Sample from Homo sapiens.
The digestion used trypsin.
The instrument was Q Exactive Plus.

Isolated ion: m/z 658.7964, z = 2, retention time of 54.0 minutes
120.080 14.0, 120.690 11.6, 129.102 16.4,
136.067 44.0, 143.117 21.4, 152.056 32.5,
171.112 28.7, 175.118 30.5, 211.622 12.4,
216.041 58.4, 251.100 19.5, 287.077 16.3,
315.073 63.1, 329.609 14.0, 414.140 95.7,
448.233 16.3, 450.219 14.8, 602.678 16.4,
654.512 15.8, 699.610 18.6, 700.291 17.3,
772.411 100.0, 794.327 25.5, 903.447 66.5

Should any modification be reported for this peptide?
Yes. Modification list: phosphorylation on Y3.

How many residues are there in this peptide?
11 residues.

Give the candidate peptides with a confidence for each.
VAY(+79.97)MNPIAMAR
Estimated probability: 98%
Alternative assignments: none

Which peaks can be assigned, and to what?
y1: 175.12
y4: 448.23
y7: 772.41
y8: 903.45
b2: 171.11
b3: 414.14
a2: 143.12
int AY(+79.97)-CO: 287.08
int AY(+79.97): 315.07
immonium Y(ph): 216.04

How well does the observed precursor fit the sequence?
Theoretical m/z = 658.7982, thus error = -2.7 ppm.

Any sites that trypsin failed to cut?
Missed sites: 0.

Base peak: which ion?
m/z 772.411 is y7: the last 7 residues (NPIAMAR), charge 1+.

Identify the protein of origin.
Protein FAM133A (FAM133A, Q8N9E0), residues 8 to 18; it is shared, with other genes numbering 1.